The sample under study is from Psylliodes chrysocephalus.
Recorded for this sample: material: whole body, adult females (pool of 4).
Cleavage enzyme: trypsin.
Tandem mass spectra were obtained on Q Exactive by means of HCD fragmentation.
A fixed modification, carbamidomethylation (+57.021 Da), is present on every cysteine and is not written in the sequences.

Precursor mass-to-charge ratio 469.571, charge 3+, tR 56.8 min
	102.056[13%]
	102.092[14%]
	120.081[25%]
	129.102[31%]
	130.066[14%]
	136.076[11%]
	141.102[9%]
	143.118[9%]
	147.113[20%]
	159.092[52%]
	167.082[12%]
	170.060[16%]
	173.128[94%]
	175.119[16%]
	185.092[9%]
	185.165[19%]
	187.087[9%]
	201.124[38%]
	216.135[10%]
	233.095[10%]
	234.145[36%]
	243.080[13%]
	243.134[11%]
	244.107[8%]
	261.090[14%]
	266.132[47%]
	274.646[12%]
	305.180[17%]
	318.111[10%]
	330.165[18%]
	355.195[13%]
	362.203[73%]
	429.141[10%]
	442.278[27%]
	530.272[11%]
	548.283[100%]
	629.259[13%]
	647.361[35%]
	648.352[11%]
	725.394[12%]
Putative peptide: SIEMEGLVWGASK (very high)
Modified residues: none
Calculated monoisotopic mass: 1405.6912 Da
Bonds covered: 7 of 12
Source protein: Elongation factor 1-beta (PSYICH_LOCUS2090, A0A9P0CE77)
Residues: 158-170
Protein's organism: Psylliodes chrysocephalus
Precursor neutral mass: 1405.691 Da
Order not shown by the fragments: S1-I2, M4-V8
Ion assignments:
* 147.113 = y1
* 234.145 = y2
* 305.180 = y3
* 362.203 = y4
* 548.283 = y5
* 274.646 = y5^2
* 201.124 = b2
* 330.165 = b3
* 129.102 = y1-H2O
* 216.135 = y2-H2O
* 530.272 = y5-H2O
* 266.132 = y5-NH3^2
* 629.259 = b6-H2O
* 173.128 = a2
* 233.095 = internal EM-CO
* 243.080 = internal EM-H2O
* 243.134 = internal IE
* 244.107 = internal WG
* 261.090 = internal EM
* 318.111 = internal MEG
* 102.056 = Imm-E
* 159.092 = Imm-W